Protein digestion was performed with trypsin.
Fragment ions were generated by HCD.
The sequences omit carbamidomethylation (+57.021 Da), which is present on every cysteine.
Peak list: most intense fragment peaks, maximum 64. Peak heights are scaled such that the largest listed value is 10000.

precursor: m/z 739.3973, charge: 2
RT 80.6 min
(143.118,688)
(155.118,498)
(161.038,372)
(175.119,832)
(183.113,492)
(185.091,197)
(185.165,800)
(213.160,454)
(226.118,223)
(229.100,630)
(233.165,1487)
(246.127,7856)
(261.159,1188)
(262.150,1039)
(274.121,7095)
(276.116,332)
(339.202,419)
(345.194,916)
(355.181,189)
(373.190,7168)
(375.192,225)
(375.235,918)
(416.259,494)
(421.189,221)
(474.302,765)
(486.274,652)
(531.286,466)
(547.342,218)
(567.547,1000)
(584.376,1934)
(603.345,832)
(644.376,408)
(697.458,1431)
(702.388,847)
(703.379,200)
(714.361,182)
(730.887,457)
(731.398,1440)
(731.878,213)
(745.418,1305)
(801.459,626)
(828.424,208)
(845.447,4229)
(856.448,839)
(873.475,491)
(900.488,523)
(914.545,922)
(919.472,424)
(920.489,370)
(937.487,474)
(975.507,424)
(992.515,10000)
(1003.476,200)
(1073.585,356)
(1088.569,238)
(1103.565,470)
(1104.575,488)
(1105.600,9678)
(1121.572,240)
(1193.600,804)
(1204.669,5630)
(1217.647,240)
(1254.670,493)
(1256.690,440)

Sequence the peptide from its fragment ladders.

Precursor at m/z 739.3973 and 2+, hence neutral mass 1476.780 Da.

Beginning at water plus a proton (19.018), read the y ions from the C-terminus:
y1 175.119: +156.101 = R
y2 262.150: +87.031 = S
y3 375.235: +113.085 = L/I
y4 474.302: +99.067 = V
y5 603.345: +129.043 = E
y6 731.398: +128.053 = Q
y7 845.447: +114.049 = N
y8 992.515: +147.068 = F
y9 1105.600: +113.085 = L/I
y10 1204.669: +99.069 = V
Delta (MH+ - last y): 273.12 = a gap, perhaps C(+57.02) + L/I, or S + W

b-ion series, N-terminus onward, starting at 1.007 (a proton):
b2 274.121: +273.114 = a gap, perhaps C(+57.02) + L/I, or S + W
b3 373.190: +99.069 = V
b4 486.274: +113.084 = L/I

Putting the steps together: (273.114 Da)VLFNQEVLSR. This is not a full sequence. L = Leu or Ile.

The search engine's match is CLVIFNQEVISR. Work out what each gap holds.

273.114 = C[+57.0215]L (calculated 273.115)
Peptide mass: 1476.776 Da (calculated).

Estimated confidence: confident
Fragment assignments: 175.119 = y1+ | 185.165 = LV-CO internal | 213.160 = LV internal | 233.165 = IF-CO internal | 246.127 = a2+ | 261.159 = IF internal | 262.150 = y2+ | 274.121 = b2+ | 345.194 = a3+ | 355.181 = b3-H2O+ | 373.190 = b3+ | 375.235 = y3+ | 474.302 = y4+ | 486.274 = b4+ | 603.345 = y5+ | 730.887 = precursor-NH3++ | 731.398 = y6+ | 828.424 = y7-NH3+ | 845.447 = y7+ | 992.515 = y8+ | 1088.569 = y9-NH3+ | 1105.600 = y9+ | 1204.669 = y10+